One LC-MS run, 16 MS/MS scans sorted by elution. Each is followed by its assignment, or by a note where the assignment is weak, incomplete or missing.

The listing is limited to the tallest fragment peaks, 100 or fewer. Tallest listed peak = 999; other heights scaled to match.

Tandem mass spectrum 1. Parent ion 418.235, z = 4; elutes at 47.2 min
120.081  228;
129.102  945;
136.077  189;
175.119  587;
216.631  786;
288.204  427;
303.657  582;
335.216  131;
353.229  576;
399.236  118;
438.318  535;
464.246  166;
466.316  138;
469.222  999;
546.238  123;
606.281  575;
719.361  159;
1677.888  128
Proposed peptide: RPVIKEDILHYMR 0.99
Calculated monoisotopic mass: 1668.9134 Da; Matched intensity: 53%; Precursor neutral mass: 1668.911 Da
Peak annotations: {"136.077": "immonium Y", "175.119": "y1", "335.216": "b3-H2O", "353.229": "b3", "438.318": "a4", "466.316": "b4", "469.222": "y3", "606.281": "y4", "719.361": "y5"}

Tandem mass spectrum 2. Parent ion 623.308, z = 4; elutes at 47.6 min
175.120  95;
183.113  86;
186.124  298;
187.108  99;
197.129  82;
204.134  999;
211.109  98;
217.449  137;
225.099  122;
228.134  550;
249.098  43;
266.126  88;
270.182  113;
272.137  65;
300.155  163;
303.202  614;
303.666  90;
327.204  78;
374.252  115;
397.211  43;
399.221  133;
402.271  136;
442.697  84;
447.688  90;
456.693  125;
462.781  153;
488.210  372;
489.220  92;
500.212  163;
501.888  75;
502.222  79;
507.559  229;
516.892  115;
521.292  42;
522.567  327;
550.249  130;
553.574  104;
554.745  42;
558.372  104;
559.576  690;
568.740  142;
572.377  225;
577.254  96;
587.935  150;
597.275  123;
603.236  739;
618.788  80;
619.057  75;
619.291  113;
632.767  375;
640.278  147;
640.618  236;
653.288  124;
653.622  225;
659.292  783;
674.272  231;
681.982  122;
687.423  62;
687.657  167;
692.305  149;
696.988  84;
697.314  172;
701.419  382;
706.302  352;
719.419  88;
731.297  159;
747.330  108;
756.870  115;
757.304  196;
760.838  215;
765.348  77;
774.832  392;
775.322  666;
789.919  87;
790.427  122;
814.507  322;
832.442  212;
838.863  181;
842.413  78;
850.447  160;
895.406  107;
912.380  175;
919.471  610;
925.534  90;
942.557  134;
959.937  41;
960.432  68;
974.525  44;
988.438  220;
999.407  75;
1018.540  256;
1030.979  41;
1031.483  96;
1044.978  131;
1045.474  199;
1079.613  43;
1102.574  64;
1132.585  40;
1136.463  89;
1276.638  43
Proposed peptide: RDTDDATHSHQFHQIEGLVVGK 0.99
Calculated monoisotopic mass: 2489.2047 Da; Matched intensity: 65%; Precursor neutral mass: 2489.203 Da
Peak annotations: {"186.124": "y2-H2O", "187.108": "y2-NH3", "204.134": "y2", "225.099": "int HS", "266.126": "int HQ", "270.182": "int GLV", "272.137": "b2", "300.155": "int IEG", "303.202": "y3", "399.221": "int EGLV", "402.271": "y4", "447.688": "b8-H2O++", "456.693": "b8++", "462.781": "y9-H2O++", "488.210": "b4", "500.212": "b9++", "516.892": "b13+++", "550.249": "int HQFH", "559.576": "b14+++", "568.740": "b10++", "572.377": "y6", "597.275": "b15+++", "603.236": "b5", "619.057": "prec-NH3++++", "632.767": "b11++", "640.278": "b16+++", "640.618": "b16+++ isotope", "659.292": "b17+++", "674.272": "b6", "696.988": "b18+++", "701.419": "y7", "706.302": "b12++", "747.330": "a7", "757.304": "b7-H2O", "774.832": "b13++", "775.322": "b7", "789.919": "y14++", "790.427": "y14++ isotope", "814.507": "y8", "838.863": "b14++", "895.406": "b15++", "912.380": "b8", "925.534": "y9-NH3", "942.557": "y9", "959.937": "b16++", "960.432": "b16++ isotope", "988.438": "b17++", "999.407": "b9", "1044.978": "b18++", "1045.474": "b18++ isotope", "1079.613": "y10", "1136.463": "b10"}
Another precursor seems to contribute: LNVSGDELATVK/2 at m/z 623.34, with b2 228.134, b3 327.204, y8 832.442, y9 919.471, y10 1018.540, y11 1132.585

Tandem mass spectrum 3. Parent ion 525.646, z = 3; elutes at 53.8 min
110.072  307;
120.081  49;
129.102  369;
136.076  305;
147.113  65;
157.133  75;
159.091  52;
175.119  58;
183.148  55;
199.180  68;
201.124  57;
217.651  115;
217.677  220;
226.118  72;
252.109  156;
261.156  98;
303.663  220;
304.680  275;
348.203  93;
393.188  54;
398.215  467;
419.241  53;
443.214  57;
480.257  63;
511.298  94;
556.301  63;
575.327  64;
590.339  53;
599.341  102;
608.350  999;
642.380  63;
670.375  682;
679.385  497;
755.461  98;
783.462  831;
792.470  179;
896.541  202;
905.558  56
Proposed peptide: KVEELALLAPLHNK 0.99
Calculated monoisotopic mass: 1573.9192 Da; Matched intensity: 76%; Precursor neutral mass: 1573.916 Da
Peak annotations: {"110.072": "immonium H", "129.102": "y1-H2O", "147.113": "y1", "252.109": "int HN", "261.156": "y2", "304.680": "y5++", "348.203": "int PLH", "398.215": "y3", "419.241": "int APLH", "443.214": "int EELA", "511.298": "y4", "599.341": "b5", "608.350": "y5", "642.380": "a6", "670.375": "b6", "679.385": "y6", "783.462": "b7", "792.470": "y7", "896.541": "b8", "905.558": "y8"}

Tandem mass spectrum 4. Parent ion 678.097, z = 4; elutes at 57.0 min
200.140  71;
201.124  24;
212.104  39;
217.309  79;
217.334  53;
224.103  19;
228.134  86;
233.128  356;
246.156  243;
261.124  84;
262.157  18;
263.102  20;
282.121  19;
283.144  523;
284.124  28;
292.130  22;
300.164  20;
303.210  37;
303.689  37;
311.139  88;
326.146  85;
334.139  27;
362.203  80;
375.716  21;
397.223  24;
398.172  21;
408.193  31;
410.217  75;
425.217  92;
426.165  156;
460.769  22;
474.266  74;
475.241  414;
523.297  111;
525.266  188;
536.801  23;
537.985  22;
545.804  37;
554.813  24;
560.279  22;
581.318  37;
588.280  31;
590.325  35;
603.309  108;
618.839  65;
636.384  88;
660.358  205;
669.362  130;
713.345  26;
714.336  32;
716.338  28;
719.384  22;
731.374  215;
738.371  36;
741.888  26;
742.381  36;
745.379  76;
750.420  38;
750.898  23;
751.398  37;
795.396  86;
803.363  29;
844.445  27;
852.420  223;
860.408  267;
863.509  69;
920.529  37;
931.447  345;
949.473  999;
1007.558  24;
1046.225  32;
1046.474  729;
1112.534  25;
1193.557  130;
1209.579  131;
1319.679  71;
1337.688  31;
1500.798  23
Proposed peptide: KSGHIINIGSTAGTYPYPGGNVYGASK 0.99
Calculated monoisotopic mass: 2708.3558 Da; Matched intensity: 57%; Precursor neutral mass: 2708.359 Da
Peak annotations: {"200.140": "int IN-CO", "212.104": "int PGG", "228.134": "int IN", "233.128": "int YP-CO", "261.124": "int YP", "262.157": "b5++", "282.121": "int SGH", "292.130": "int YGA", "326.146": "int PGGN", "362.203": "y4", "375.716": "b7++", "410.217": "b4", "425.217": "int PGGNV", "460.769": "b9++", "475.241": "y10++", "523.297": "b5", "525.266": "y5", "545.804": "b11-H2O++", "554.813": "b11++", "581.318": "b12-H2O++", "588.280": "int PGGNVY", "590.325": "b12++", "618.839": "b13++", "636.384": "b6", "660.358": "b14-H2O++", "669.362": "b14++", "738.371": "y7", "741.888": "b15-H2O++", "742.381": "b15-NH3++", "750.420": "b7", "750.898": "b15++", "751.398": "b15++ isotope", "795.396": "y8", "852.420": "y9", "863.509": "b8", "920.529": "b9", "931.447": "y10-H2O", "949.473": "y10", "1007.558": "b10", "1112.534": "y11", "1209.579": "y12", "1500.798": "b15"}

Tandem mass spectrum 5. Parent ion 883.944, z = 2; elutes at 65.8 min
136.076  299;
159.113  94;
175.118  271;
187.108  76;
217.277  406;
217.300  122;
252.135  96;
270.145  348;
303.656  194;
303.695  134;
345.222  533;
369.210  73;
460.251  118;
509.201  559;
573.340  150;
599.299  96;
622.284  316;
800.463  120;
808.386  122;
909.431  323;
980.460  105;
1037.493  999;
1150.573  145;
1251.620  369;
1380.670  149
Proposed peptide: LSSVETLGATSVIC[Carbamidomethyl]SDK 0.99
Calculated monoisotopic mass: 1765.8768 Da; Matched intensity: 61%; Precursor neutral mass: 1765.873 Da
Peak annotations: {"159.113": "int SV-CO", "187.108": "int SV", "270.145": "b3-H2O", "369.210": "b4-H2O", "509.201": "y4", "599.299": "b6-H2O", "622.284": "y5", "808.386": "y7", "909.431": "y8", "980.460": "y9", "1037.493": "y10", "1150.573": "y11", "1251.620": "y12", "1380.670": "y13"}

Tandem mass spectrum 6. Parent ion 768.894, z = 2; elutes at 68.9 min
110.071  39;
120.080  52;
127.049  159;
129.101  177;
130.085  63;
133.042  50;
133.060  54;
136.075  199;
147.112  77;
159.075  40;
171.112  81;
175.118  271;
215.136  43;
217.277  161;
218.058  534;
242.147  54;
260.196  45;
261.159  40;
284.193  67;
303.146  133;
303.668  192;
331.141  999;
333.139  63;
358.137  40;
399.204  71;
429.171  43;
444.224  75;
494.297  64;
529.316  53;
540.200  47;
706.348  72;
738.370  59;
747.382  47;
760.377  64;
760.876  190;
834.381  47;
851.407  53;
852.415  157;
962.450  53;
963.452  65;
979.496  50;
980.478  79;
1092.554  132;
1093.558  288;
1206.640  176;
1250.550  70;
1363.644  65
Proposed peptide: C[Carbamidomethyl]GLLLQNQDAYLK via the M+1 peak 0.90
Calculated monoisotopic mass: 1534.7814 Da; Matched intensity: 57%; Precursor neutral mass: 1535.773 Da (M+1 peak)
Peak annotations: {"129.101": "y1-H2O", "130.085": "y1-NH3", "133.042": "a1", "136.075": "immonium Y", "147.112": "y1", "171.112": "int GL", "218.058": "b2", "242.147": "int LQ", "260.196": "y2", "284.193": "int GLL", "303.146": "a3", "331.141": "b3", "429.171": "int NQDA", "444.224": "b4", "494.297": "y4", "962.450": "y8-NH3", "963.452": "y8-NH3 isotope", "1092.554": "y9", "1093.558": "y9 isotope"}

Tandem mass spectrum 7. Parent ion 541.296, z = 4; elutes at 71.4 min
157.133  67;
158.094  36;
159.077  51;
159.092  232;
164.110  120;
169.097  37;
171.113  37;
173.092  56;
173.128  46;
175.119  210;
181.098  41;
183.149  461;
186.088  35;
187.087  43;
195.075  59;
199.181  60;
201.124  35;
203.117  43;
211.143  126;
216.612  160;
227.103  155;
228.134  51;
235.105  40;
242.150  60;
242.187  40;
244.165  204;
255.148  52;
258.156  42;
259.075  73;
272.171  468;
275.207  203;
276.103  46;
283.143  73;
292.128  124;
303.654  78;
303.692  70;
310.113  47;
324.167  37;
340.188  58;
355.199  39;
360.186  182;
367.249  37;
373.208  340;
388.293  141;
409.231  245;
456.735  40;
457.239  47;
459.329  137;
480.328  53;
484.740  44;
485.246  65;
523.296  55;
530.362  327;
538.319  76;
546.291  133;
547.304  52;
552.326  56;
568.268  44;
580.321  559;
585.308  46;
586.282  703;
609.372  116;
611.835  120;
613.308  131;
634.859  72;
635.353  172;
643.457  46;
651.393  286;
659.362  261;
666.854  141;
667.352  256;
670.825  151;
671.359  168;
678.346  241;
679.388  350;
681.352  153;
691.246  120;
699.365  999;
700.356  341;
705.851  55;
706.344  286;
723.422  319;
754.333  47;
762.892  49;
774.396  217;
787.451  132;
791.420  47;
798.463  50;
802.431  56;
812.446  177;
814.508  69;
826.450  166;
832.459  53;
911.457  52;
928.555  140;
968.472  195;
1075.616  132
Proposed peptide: KGSSPELIQM[Oxidation]FNNGLAALKK 0.99
Calculated monoisotopic mass: 2161.1565 Da; Matched intensity: 34%; Precursor neutral mass: 2161.155 Da
Peak annotations: {"169.097": "b2-NH3", "242.150": "int GLA", "255.148": "b3-H2O", "272.171": "y8+++", "275.207": "y2", "340.188": "int PEL", "360.186": "b4", "388.293": "y3", "457.239": "b5", "459.329": "y4", "530.362": "y5", "538.319": "y10++", "568.268": "b6-H2O", "586.282": "b6", "611.835": "y11++", "643.457": "y6", "667.352": "y12-NH3++", "681.352": "b7-H2O", "699.365": "b7", "812.446": "b8", "814.508": "y8", "928.555": "y9", "1075.616": "y10"}

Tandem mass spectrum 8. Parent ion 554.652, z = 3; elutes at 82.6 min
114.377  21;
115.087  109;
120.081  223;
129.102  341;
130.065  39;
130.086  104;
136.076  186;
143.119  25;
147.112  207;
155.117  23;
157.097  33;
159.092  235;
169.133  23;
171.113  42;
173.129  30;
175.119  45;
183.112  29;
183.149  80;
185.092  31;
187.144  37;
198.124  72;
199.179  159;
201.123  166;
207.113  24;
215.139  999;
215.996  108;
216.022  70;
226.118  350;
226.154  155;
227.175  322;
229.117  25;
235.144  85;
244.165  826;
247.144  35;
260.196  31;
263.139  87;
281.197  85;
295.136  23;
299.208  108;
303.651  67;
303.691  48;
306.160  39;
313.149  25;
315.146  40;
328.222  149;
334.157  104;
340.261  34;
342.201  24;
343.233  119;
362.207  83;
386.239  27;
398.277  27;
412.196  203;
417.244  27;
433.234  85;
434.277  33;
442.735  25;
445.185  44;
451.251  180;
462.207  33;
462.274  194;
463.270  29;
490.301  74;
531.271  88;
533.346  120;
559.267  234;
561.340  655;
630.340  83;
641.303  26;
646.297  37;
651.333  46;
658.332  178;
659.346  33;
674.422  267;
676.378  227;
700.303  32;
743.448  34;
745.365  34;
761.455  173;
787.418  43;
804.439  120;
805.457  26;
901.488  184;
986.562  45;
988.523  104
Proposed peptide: KAVYVISPQWFVPK 0.99
Calculated monoisotopic mass: 1660.9341 Da; Matched intensity: 69%; Precursor neutral mass: 1660.934 Da
Peak annotations: {"120.081": "immonium F", "129.102": "y1-H2O", "130.086": "y1-NH3", "136.076": "immonium Y", "143.119": "int AV-CO", "147.112": "y1", "157.097": "int SP-CO", "159.092": "immonium W", "171.113": "int AV", "173.129": "int IS-CO", "183.112": "b2-NH3", "185.092": "int SP", "198.124": "int PQ-CO", "201.123": "int IS", "226.118": "int PQ", "226.154": "y2-H2O", "235.144": "int VY-CO", "244.165": "y2", "247.144": "int FV", "263.139": "int VY", "281.197": "b3-H2O", "299.208": "b3", "306.160": "int WF-CO", "313.149": "int SPQ", "315.146": "int QW", "334.157": "int WF", "343.233": "y3", "362.207": "int VYV", "412.196": "int PQW", "434.277": "a4", "442.735": "y7-NH3++", "451.251": "y7++", "462.274": "b4", "490.301": "y4", "533.346": "a5", "559.267": "int PQWF", "561.340": "b5", "658.332": "int PQWFV", "674.422": "b6", "676.378": "y5", "743.448": "b7-H2O", "761.455": "b7", "787.418": "y6-NH3", "804.439": "y6", "901.488": "y7", "986.562": "b9", "988.523": "y8"}

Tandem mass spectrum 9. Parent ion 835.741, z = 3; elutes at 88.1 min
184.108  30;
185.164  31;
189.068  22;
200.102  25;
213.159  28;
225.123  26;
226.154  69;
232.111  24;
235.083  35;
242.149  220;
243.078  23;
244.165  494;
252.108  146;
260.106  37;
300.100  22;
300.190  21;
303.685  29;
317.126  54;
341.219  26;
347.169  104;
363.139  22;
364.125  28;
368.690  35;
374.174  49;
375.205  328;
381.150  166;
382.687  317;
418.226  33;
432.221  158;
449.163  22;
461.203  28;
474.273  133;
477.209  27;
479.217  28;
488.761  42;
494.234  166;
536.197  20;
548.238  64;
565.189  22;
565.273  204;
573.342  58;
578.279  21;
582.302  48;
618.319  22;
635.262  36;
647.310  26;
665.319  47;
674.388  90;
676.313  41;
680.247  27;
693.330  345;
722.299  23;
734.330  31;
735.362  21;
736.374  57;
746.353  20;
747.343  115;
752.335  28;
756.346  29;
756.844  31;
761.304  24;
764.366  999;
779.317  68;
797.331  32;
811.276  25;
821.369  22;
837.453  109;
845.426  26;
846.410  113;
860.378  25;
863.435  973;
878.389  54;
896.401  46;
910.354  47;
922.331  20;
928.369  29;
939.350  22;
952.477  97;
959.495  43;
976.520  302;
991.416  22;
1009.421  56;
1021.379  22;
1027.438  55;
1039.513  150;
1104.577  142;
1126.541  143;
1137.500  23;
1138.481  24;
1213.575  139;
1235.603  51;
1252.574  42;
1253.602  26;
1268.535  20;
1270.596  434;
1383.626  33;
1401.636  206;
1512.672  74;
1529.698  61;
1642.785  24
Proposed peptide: NHELAQAVIQMGSSSDYTVVMPK 0.99
Calculated monoisotopic mass: 2504.2039 Da; Matched intensity: 84%; Precursor neutral mass: 2504.201 Da
Peak annotations: {"185.164": "int VI-CO", "189.068": "int MG", "200.102": "int AQ", "213.159": "int VI", "226.154": "y2-H2O", "232.111": "int QM-CO", "235.083": "b2-NH3", "242.149": "int IQ", "244.165": "y2", "252.108": "b2", "260.106": "int QM", "300.190": "int TVV", "317.126": "int QMG", "341.219": "int VIQ", "347.169": "b6++", "363.139": "b3-H2O", "364.125": "b3-NH3", "374.174": "b7-NH3++", "375.205": "y3", "381.150": "b3", "382.687": "b7++", "432.221": "b8++", "474.273": "y4", "477.209": "b4-NH3", "488.761": "b9++", "494.234": "b4", "565.273": "b5", "573.342": "y5", "674.388": "y6", "693.330": "b6", "736.374": "a7", "746.353": "b7-H2O", "747.343": "b7-NH3", "756.346": "y14-H2O++", "756.844": "y14-NH3++", "764.366": "b7", "837.453": "y7", "845.426": "b8-H2O", "846.410": "b8-NH3", "863.435": "b8", "952.477": "y8", "959.495": "b9-NH3", "976.520": "b9", "1039.513": "y9", "1104.577": "b10", "1126.541": "y10", "1213.575": "y11", "1252.574": "y12-H2O", "1270.596": "y12", "1383.626": "y13-H2O", "1401.636": "y13", "1512.672": "y14-NH3", "1529.698": "y14", "1642.785": "y15"}

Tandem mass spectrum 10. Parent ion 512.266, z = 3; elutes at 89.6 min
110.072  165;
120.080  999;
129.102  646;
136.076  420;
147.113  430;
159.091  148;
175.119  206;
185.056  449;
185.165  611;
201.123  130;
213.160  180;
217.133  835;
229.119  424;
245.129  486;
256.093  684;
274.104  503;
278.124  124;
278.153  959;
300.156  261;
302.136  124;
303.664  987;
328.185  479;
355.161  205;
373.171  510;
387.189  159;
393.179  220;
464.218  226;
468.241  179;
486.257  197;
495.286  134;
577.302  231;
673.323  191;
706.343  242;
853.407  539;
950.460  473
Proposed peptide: IVDSAVPFELADMK 0.99
Calculated monoisotopic mass: 1533.7749 Da; Matched intensity: 74%; Precursor neutral mass: 1533.776 Da
Peak annotations: {"120.080": "immonium F", "129.102": "y1-H2O", "147.113": "y1", "185.165": "a2", "213.160": "b2", "217.133": "int PF-CO", "245.129": "int PF", "256.093": "int DSA-H2O", "274.104": "int DSA", "278.153": "y2", "300.156": "int LAD", "302.136": "int VDS", "328.185": "b3", "373.171": "int VDSA", "393.179": "y3", "464.218": "y4", "468.241": "b5-H2O", "486.257": "b5", "577.302": "y5", "673.323": "int PFELAD", "706.343": "y6", "853.407": "y7", "950.460": "y8"}

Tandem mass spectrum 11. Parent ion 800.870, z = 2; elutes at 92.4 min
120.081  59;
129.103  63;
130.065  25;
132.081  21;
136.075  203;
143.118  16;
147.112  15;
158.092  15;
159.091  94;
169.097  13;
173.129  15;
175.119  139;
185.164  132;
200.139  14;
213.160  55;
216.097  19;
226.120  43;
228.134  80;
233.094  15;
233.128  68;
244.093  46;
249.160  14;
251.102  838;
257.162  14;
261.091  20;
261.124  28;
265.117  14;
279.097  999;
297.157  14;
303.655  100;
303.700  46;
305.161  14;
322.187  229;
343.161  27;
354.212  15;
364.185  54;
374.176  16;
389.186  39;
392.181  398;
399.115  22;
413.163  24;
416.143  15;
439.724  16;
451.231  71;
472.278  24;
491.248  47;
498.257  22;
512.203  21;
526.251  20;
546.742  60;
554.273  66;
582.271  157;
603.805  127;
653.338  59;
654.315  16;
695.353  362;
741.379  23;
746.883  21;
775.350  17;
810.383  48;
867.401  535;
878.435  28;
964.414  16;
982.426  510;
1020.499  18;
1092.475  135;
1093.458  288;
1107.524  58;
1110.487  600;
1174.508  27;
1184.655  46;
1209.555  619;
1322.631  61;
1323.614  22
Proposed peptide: DYIVQDGDIMEFR 0.99
Calculated monoisotopic mass: 1599.7239 Da; Matched intensity: 84%; Precursor neutral mass: 1599.725 Da
Peak annotations: {"120.081": "immonium F", "136.075": "immonium Y", "158.092": "y1-NH3", "175.119": "y1", "185.164": "int IV-CO", "200.139": "int VQ-CO", "213.160": "int IV", "216.097": "int QD-CO", "228.134": "int VQ", "233.094": "int ME-CO", "244.093": "int QD", "251.102": "a2", "261.091": "int ME", "279.097": "b2", "305.161": "y2-NH3", "322.187": "y2", "343.161": "int VQD", "364.185": "a3", "374.176": "int IME", "392.181": "b3", "416.143": "int QDGD", "451.231": "y3", "491.248": "b4", "546.742": "y9-H2O++", "582.271": "y4", "695.353": "y5", "810.383": "y6", "867.401": "y7", "964.414": "y8-H2O", "982.426": "y8", "1092.475": "y9-H2O", "1093.458": "y9-NH3", "1110.487": "y9", "1209.555": "y10", "1322.631": "y11"}

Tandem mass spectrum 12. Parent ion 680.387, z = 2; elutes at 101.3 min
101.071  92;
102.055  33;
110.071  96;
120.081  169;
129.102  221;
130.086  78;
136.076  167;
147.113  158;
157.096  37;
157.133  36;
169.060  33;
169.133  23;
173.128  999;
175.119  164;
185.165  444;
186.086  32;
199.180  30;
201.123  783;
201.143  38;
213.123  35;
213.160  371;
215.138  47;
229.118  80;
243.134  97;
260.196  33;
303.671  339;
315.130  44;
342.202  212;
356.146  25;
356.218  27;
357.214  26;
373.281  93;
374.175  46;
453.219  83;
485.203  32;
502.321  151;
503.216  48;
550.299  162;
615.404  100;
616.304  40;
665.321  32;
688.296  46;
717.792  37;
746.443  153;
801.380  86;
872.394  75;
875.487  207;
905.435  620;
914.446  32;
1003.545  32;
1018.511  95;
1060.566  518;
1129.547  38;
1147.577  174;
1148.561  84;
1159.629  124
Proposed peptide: SLVGQEMLELIK 0.90
Calculated monoisotopic mass: 1358.7479 Da; Matched intensity: 62%; Precursor neutral mass: 1358.759 Da
Peak annotations: {"101.071": "immonium Q", "102.055": "immonium E", "129.102": "y1-H2O", "130.086": "y1-NH3", "147.113": "y1", "157.096": "int VG", "173.128": "a2", "185.165": "int LV-CO", "186.086": "int GQ", "201.123": "b2", "213.160": "int LV", "215.138": "int LE-CO", "243.134": "int LE", "260.196": "y2", "315.130": "int GQE", "356.218": "int LEL", "357.214": "b4", "373.281": "y3", "374.175": "int EML", "502.321": "y4", "503.216": "int EMLE", "615.404": "y5", "746.443": "y6", "875.487": "y7", "1003.545": "y8", "1060.566": "y9", "1159.629": "y10"}

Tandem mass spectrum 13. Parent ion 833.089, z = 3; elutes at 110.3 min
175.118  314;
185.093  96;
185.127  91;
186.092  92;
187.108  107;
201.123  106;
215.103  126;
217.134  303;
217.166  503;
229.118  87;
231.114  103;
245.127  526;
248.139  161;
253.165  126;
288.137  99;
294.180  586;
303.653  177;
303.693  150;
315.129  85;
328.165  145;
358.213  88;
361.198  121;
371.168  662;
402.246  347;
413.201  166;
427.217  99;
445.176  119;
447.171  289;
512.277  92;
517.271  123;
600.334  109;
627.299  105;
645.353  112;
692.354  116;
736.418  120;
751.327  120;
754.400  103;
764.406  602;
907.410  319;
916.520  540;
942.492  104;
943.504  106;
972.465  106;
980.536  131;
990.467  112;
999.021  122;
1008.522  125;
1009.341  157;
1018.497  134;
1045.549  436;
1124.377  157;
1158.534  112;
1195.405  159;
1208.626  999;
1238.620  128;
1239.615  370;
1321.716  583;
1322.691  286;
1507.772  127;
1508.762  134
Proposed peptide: QFGMVLQDAWLYEGTIKDNLR 0.90
Calculated monoisotopic mass: 2496.2471 Da; Matched intensity: 37%; Precursor neutral mass: 2496.245 Da
Peak annotations: {"175.118": "y1", "248.139": "a2", "288.137": "int GMV", "315.129": "int QDA", "402.246": "y3", "447.171": "b4-NH3", "517.271": "y4", "754.400": "y12++", "916.520": "y8", "972.465": "b9-H2O", "990.467": "b9", "1008.522": "y17-H2O++", "1045.549": "y9", "1158.534": "b10-H2O", "1208.626": "y10", "1321.716": "y11", "1507.772": "y12", "1508.762": "y12 isotope"}

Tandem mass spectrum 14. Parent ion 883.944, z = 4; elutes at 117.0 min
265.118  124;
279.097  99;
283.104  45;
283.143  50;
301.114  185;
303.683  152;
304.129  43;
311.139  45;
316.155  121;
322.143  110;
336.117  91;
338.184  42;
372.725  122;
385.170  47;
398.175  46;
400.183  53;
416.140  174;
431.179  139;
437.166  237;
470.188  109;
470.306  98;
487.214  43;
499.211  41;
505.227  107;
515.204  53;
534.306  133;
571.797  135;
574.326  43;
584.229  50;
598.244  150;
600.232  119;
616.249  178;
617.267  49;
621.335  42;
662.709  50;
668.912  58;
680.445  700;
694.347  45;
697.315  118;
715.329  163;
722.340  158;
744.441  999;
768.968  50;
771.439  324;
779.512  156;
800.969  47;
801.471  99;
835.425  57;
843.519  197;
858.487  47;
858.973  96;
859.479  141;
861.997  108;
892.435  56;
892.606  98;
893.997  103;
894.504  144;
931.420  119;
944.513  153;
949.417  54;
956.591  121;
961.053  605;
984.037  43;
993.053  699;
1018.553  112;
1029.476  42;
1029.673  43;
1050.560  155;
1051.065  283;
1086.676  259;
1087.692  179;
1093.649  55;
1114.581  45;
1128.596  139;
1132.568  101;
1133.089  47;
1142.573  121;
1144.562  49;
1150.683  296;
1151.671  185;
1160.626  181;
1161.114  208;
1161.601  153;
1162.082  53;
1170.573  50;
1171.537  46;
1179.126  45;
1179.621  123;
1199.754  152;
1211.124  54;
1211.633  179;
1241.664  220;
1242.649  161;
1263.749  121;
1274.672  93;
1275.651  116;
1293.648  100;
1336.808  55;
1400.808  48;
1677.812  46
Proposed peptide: SLDDGQVSFYTGYDPTADSLHLGHLVPILVM[Oxidation]R 0.99
Calculated monoisotopic mass: 3531.7344 Da; Matched intensity: 62%; Precursor neutral mass: 3531.747 Da
Peak annotations: {"301.114": "int DGQ", "316.155": "b3", "336.117": "int GYD", "338.184": "int SLH", "372.725": "y6++", "385.170": "int DPTA", "400.183": "int DGQV", "416.140": "int DDGQ", "431.179": "b4", "437.166": "int TGYD", "470.188": "b5-H2O", "470.306": "y4-CH4SO", "534.306": "y4", "598.244": "b6-H2O", "616.249": "b6", "680.445": "y6-CH4SO", "697.315": "b7-H2O", "715.329": "b7", "744.441": "y6", "768.968": "y14-CH4SO++", "779.512": "y7-CH4SO", "800.969": "y14++", "843.519": "y7", "858.487": "y15++", "861.997": "y16-CH4SO++", "893.997": "y16++", "894.504": "y16++ isotope", "931.420": "b9-H2O", "944.513": "y17++", "949.417": "b9", "956.591": "y8", "961.053": "y18-CH4SO++", "984.037": "y18-H2O++", "993.053": "y18++", "1050.560": "y19++", "1051.065": "y19++ isotope", "1086.676": "y10-CH4SO", "1093.649": "y9", "1150.683": "y10", "1160.626": "y21++", "1179.126": "y22-CH4SO++", "1179.621": "y22-CH4SO++ isotope", "1199.754": "y11-CH4SO", "1211.124": "y22++", "1263.749": "y11", "1336.808": "y12-CH4SO", "1400.808": "y12"}

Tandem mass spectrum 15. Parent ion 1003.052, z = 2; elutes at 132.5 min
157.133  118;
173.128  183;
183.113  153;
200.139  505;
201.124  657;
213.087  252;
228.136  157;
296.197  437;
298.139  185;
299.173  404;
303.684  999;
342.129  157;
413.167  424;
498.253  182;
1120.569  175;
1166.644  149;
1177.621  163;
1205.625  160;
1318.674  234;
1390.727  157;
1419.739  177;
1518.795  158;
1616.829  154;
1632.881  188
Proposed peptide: LSLPDEAISHLKDVLANLG 0.60
Precursor neutral mass: 2004.089 Da
Peak annotations: {"173.128": "a2", "183.113": "b2-H2O", "201.124": "b2", "296.197": "b3-H2O", "299.173": "int LAN", "342.129": "int PDE", "413.167": "int PDEA", "1166.644": "y11", "1419.739": "b13", "1518.795": "b14"}

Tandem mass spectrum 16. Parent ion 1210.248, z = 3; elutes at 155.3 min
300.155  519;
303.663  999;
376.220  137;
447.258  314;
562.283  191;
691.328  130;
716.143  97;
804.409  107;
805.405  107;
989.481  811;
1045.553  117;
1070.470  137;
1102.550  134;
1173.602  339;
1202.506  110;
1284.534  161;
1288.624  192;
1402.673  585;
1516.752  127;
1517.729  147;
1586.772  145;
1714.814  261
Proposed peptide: EAVVDPDDRETLQDMTVQAINDALGQIEDATQK 0.90
Calculated monoisotopic mass: 3627.7210 Da; Matched intensity: 64%; Precursor neutral mass: 3627.722 Da
Peak annotations: {"300.155": "b3", "376.220": "y3", "447.258": "y4", "562.283": "y5", "691.328": "y6", "804.409": "y7", "989.481": "y9", "1173.602": "y11", "1288.624": "y12", "1402.673": "y13", "1586.772": "y15", "1714.814": "y31++"}

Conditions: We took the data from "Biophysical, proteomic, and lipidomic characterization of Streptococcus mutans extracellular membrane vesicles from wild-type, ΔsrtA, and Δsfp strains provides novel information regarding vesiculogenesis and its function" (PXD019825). Species of origin: Streptococcus mutans serotype C. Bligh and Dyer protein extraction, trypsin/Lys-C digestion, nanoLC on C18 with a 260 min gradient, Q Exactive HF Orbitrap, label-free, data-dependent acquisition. Conditions of this sample: material: cytoplasmic membrane; medium: Terleckyj defined medium; genotype: wild type. Proteolytic enzyme: trypsin. The mass spectrometer used for acquisition was Q Exactive HF.